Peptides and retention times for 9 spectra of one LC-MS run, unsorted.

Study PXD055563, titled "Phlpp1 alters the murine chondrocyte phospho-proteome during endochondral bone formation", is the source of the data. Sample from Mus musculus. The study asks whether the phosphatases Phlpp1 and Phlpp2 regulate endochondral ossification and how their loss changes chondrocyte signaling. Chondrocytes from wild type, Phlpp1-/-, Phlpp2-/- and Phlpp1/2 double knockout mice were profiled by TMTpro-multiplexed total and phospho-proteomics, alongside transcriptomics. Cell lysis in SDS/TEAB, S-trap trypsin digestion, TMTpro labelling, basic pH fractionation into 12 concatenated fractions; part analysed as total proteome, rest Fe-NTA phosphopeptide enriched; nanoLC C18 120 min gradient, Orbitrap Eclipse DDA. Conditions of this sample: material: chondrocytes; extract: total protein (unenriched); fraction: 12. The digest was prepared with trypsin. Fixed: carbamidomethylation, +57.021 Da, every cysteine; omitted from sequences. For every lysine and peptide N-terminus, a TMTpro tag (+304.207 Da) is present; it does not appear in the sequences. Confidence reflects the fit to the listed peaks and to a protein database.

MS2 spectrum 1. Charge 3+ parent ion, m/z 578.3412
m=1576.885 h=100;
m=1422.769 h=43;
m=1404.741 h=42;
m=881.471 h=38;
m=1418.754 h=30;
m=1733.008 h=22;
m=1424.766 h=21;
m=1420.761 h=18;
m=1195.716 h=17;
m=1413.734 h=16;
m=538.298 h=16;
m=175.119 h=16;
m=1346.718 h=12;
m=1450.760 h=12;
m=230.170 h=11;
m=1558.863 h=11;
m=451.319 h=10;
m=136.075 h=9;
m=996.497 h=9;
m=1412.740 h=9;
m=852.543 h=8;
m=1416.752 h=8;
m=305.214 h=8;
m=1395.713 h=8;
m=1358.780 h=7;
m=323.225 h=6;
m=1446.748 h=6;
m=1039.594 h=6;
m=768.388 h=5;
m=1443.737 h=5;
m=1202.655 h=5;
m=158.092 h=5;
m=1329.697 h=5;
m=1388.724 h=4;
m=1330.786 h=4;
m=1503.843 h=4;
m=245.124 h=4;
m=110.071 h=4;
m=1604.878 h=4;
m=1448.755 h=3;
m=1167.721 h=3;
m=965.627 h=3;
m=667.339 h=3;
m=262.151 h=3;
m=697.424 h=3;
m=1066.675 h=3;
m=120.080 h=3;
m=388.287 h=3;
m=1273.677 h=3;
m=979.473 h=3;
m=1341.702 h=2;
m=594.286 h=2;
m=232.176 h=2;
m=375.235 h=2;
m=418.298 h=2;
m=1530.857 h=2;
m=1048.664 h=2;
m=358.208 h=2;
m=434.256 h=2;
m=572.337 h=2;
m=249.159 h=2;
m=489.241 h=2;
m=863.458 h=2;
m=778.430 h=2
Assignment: KDLTEYLSR [almost certain]
What each peak is: y7 at 881.471 | precursor at 1733.008 | b5 at 1195.716 | y4 at 538.298 | y1 at 175.119 | immonium Y at 136.075 | y8 at 996.497 | b2 at 852.543 | tag ion at 305.214 | b6 at 1358.780 | y6 at 768.388 | y1-NH3 at 158.092 | a6 at 1330.786 | y2-NH3 at 245.124 | a5 at 1167.721 | b3 at 965.627 | y5 at 667.339 | y2 at 262.151 | b4 at 1066.675 | y8-NH3 at 979.473 | y3 at 375.235 | b4-H2O at 1048.664 | y3-NH3 at 358.208 | precursor-H2O 3+ at 572.337 | y7-H2O at 863.458
tR = 75.7 min

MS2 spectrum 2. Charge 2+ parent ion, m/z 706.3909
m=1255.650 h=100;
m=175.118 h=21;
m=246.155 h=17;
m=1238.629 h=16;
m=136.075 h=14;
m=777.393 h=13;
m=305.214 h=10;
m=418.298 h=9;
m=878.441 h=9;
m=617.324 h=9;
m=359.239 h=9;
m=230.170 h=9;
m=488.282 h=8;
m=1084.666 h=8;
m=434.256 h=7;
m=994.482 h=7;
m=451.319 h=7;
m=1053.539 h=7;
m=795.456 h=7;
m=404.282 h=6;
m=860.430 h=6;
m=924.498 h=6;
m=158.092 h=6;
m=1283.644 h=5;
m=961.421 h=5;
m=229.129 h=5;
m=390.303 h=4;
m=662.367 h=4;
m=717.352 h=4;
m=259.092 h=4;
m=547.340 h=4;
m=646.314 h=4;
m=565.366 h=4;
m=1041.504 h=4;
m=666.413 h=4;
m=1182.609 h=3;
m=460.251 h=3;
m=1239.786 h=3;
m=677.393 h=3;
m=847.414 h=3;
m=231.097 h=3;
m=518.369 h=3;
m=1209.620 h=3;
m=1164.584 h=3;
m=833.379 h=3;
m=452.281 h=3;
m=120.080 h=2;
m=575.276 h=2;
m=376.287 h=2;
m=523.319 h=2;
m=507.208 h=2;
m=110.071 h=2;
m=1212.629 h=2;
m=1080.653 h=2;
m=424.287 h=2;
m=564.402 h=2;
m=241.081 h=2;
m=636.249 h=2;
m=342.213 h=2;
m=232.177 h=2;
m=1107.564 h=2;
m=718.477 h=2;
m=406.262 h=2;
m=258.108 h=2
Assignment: LFTEEELAR [almost certain]
What each peak is: y1 at 175.118 | y2 at 246.155 | tag ion at 305.214 | b1 at 418.298 | y5 at 617.324 | y3 at 359.239 | y4 at 488.282 | y8 at 994.482 | b6 at 1053.539 | b4 at 795.456 | b5 at 924.498 | y1-NH3 at 158.092 | y2-NH3 at 229.129 | a1 at 390.303 | b2 at 565.366 | b3 at 666.413 | y7 at 847.414 | immonium F at 120.080 | internal FTEE at 507.208 | y3-NH3 at 342.213
tR = 84.2 min

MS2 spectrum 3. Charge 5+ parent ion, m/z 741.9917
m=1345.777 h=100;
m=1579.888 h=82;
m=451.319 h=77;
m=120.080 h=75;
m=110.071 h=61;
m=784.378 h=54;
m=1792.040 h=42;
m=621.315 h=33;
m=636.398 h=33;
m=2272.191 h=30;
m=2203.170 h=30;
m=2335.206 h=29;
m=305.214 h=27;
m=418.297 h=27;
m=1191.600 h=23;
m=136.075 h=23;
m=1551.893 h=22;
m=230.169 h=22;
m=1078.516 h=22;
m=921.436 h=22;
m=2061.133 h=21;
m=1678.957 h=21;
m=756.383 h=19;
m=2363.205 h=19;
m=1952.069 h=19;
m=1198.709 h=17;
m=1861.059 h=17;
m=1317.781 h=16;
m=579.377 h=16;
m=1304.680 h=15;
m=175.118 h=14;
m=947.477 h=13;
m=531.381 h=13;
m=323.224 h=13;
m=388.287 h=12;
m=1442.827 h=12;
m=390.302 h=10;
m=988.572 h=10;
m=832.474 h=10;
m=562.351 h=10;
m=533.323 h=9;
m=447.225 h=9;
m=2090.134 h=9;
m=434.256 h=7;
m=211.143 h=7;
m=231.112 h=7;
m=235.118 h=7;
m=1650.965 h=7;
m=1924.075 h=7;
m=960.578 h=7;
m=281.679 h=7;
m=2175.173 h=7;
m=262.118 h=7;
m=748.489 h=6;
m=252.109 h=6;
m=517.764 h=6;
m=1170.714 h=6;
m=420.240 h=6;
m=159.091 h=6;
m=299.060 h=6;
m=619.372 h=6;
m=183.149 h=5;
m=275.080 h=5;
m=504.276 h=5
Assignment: EVLADRPLFPHVLCHNCAVEFNFGQK [almost certain]
What each peak is: b9 at 1345.777 | b11 at 1579.888 | y1 at 451.319 | immonium F at 120.080 | immonium H at 110.071 | b13 at 1792.040 | y3 at 636.398 | b16 at 2203.170 | a17 at 2335.206 | tag ion at 305.214 | a11 at 1551.893 | b12 at 1678.957 | b17 at 2363.205 | b14 at 1952.069 | b8 at 1198.709 | a9 at 1317.781 | y2 at 579.377 | b10 at 1442.827 | b6 at 988.572 | b5 at 832.474 | y2-NH3 at 562.351 | b2 at 533.323 | internal AVEF at 447.225 | b1 at 434.256 | internal PL at 211.143 | internal PH at 235.118 | a12 at 1650.965 | a14 at 1924.075 | a6 at 960.578 | y2-NH3 2+ at 281.679 | a16 at 2175.173 | internal FN at 262.118 | internal HN at 252.109 | a8 at 1170.714 | y3-NH3 at 619.372 | internal PL-CO at 183.149 | internal NC at 275.080
tR = 96.6 min

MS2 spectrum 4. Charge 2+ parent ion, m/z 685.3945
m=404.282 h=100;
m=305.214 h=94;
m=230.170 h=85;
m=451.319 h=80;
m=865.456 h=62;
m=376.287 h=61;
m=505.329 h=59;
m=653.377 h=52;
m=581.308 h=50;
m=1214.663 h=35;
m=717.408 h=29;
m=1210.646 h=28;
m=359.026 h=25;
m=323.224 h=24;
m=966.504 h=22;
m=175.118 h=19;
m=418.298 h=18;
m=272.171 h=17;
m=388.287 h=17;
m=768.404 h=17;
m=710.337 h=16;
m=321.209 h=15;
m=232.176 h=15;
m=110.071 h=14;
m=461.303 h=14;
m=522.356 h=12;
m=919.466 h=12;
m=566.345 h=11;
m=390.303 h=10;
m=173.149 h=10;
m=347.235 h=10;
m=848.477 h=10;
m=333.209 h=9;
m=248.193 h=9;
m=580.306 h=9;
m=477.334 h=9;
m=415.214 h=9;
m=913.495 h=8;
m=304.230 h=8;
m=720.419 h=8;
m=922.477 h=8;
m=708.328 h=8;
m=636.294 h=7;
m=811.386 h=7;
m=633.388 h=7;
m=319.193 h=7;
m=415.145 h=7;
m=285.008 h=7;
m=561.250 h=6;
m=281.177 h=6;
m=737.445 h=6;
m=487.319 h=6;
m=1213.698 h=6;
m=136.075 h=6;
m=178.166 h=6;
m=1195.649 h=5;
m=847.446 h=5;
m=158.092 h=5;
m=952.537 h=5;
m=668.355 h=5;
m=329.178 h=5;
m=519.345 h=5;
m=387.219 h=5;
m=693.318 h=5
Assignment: VTPDSDK [almost certain]
What each peak is: b1 at 404.282 | tag ion at 305.214 | y1 at 451.319 | y5 at 865.456 | a1 at 376.287 | b2 at 505.329 | y3 at 653.377 | b4 at 717.408 | y6 at 966.504 | y4 at 768.404 | b6 at 919.466 | y2 at 566.345 | a2 at 477.334 | internal PDSD at 415.145 | b2-H2O at 487.319 | y5-H2O at 847.446
tR = 46.4 min

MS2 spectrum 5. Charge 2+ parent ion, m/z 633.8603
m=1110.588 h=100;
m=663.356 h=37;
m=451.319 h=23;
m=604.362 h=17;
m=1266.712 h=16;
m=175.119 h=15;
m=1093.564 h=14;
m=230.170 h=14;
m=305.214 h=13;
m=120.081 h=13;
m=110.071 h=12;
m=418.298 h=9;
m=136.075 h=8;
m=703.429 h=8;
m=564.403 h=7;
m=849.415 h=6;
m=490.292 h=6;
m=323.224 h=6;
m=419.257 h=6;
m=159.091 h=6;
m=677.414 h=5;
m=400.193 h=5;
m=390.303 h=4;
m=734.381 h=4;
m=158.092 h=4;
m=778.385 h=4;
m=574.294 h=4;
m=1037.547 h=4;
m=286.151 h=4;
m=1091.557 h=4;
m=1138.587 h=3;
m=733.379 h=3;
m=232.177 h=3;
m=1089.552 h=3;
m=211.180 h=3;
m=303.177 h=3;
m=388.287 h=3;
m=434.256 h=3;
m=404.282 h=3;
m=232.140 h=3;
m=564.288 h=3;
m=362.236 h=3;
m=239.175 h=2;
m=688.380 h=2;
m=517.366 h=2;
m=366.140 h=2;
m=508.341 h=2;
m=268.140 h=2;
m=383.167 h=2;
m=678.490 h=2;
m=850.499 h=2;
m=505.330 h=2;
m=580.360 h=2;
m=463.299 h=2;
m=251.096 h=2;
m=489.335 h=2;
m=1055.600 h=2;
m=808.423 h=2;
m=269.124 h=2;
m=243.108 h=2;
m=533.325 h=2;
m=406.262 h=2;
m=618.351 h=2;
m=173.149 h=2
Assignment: LADVFNQR [almost certain]
What each peak is: y5 at 663.356 | b3 at 604.362 | precursor at 1266.712 | y1 at 175.119 | tag ion at 305.214 | immonium F at 120.081 | b1 at 418.298 | b4 at 703.429 | y7 at 849.415 | y3-NH3 at 400.193 | a1 at 390.303 | y1-NH3 at 158.092 | y6 at 778.385 | y2-NH3 at 286.151 | y2 at 303.177 | y4 at 564.288 | b5 at 850.499 | b2 at 489.335
tR = 82.4 min

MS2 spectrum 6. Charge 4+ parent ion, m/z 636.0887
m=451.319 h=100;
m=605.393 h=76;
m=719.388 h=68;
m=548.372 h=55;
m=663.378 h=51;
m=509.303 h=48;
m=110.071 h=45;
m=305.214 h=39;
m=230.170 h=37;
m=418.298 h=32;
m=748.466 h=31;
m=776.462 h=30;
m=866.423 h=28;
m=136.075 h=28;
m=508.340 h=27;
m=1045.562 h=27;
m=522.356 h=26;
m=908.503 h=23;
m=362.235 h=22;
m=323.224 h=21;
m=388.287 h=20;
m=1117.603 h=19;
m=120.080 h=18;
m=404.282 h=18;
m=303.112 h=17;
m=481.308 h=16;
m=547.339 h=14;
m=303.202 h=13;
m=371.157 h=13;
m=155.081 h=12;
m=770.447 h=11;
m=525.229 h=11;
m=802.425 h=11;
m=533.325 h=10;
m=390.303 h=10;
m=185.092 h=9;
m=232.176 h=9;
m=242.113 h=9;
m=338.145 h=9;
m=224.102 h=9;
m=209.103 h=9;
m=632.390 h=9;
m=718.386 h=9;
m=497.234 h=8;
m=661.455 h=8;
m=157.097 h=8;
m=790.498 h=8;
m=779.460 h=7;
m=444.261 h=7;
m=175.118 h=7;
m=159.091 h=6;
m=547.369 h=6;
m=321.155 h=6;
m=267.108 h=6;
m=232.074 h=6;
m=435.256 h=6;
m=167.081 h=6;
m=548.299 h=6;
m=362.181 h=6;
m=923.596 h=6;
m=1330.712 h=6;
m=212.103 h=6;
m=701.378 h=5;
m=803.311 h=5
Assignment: IEGDM[+15.9949]IVCAAYAHELPK [almost certain]
What each peak is: y1 at 451.319 | b4 at 719.388 | y2 at 548.372 | immonium H at 110.071 | tag ion at 305.214 | b1 at 418.298 | b5 at 866.423 | immonium Y at 136.075 | internal CAA at 303.112 | b2 at 547.339 | b5-CH4SO at 802.425 | a1 at 390.303 | internal AHE at 338.145 | y3 at 661.455 | y4 at 790.498 | b4-H2O at 701.378
tR = 88.2 min

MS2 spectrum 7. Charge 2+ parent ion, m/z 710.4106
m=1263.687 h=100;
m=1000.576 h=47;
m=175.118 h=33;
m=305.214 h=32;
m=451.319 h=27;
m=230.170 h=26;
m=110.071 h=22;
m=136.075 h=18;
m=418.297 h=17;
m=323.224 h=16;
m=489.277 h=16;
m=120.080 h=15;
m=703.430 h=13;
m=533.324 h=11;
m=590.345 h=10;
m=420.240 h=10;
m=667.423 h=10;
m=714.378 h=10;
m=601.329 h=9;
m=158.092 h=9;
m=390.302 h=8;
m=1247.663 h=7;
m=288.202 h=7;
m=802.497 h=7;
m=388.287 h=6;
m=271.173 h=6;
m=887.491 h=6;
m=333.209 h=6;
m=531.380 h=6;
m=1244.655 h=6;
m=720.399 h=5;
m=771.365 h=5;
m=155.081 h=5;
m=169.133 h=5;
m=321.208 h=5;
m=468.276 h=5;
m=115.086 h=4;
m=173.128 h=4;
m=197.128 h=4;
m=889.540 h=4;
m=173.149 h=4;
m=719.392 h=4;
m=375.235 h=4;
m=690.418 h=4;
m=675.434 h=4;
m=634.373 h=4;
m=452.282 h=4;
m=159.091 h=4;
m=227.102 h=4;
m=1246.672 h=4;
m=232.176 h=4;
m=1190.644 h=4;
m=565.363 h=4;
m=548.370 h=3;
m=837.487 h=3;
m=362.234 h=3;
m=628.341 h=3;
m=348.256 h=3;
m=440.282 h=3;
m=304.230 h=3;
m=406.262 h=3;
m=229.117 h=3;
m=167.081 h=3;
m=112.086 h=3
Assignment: DLGLVENSIR [almost certain]
What each peak is: y9 at 1000.576 | y1 at 175.118 | tag ion at 305.214 | y4 at 489.277 | b4 at 703.430 | b2 at 533.324 | b3 at 590.345 | b1 at 420.240 | y1-NH3 at 158.092 | y2 at 288.202 | b5 at 802.497 | y2-NH3 at 271.173 | y8 at 887.491 | y3 at 375.235 | a4 at 675.434 | immonium R-NH3 at 112.086
tR = 83.9 min

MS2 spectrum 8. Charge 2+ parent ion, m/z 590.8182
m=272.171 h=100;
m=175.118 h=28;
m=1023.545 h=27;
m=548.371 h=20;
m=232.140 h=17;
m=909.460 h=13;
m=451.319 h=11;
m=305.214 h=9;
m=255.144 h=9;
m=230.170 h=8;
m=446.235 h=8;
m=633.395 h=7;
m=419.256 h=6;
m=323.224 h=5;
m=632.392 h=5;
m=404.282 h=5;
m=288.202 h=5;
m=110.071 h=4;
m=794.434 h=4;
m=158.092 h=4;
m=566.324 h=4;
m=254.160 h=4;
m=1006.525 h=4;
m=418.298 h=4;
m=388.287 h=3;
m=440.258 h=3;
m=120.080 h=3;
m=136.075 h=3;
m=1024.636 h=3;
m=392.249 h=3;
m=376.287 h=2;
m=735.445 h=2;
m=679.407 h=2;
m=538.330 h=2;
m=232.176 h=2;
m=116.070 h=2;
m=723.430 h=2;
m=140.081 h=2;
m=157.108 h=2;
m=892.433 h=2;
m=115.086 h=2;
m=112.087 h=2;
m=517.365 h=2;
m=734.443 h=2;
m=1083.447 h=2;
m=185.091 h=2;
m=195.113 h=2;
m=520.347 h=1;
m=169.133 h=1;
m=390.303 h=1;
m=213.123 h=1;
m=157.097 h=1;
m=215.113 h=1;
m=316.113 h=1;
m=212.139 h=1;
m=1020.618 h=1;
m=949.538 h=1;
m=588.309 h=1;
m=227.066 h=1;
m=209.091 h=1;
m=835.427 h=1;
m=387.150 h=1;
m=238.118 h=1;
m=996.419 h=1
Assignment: NFLDDPR [almost certain]
What each peak is: y2 at 272.171 | y1 at 175.118 | b5 at 909.460 | tag ion at 305.214 | y2-NH3 at 255.144 | b1 at 419.256 | b4 at 794.434 | y1-NH3 at 158.092 | b2 at 566.324 | y2-H2O at 254.160 | immonium F at 120.080 | b3 at 679.407 | a2 at 538.330 | y1-H2O at 157.108 | b5-NH3 at 892.433 | immonium R-NH3 at 112.087
tR = 65.0 min

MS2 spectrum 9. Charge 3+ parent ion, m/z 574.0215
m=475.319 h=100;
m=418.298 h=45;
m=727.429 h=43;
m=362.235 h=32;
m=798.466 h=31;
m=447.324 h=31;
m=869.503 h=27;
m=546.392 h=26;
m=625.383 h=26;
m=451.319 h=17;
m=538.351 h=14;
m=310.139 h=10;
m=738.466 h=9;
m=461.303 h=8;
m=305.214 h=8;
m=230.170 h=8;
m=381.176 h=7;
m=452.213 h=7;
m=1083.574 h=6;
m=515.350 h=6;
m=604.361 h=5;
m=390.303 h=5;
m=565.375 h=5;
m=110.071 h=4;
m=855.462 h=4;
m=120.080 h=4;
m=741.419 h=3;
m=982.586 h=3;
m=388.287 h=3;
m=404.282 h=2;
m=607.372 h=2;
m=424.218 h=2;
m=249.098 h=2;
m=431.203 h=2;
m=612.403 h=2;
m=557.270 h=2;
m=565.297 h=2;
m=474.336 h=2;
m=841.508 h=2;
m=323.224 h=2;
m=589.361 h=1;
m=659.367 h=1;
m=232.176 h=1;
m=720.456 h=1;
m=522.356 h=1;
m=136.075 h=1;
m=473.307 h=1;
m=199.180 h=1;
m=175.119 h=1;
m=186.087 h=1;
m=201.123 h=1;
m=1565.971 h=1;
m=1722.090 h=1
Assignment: LPPDAALLSSK [almost certain]
What each peak is: b1 at 418.298 | b4 at 727.429 | b5 at 798.466 | b6 at 869.503 | y3 at 625.383 | y1 at 451.319 | y2 at 538.351 | internal PPD at 310.139 | y4 at 738.466 | tag ion at 305.214 | internal PPDA at 381.176 | internal PPDAA at 452.213 | b2 at 515.350 | a1 at 390.303 | b7 at 982.586 | y3-H2O at 607.372 | b3 at 612.403 | internal PPDAAL at 565.297 | a6 at 841.508 | y4-H2O at 720.456 | internal LS at 201.123
tR = 93.8 min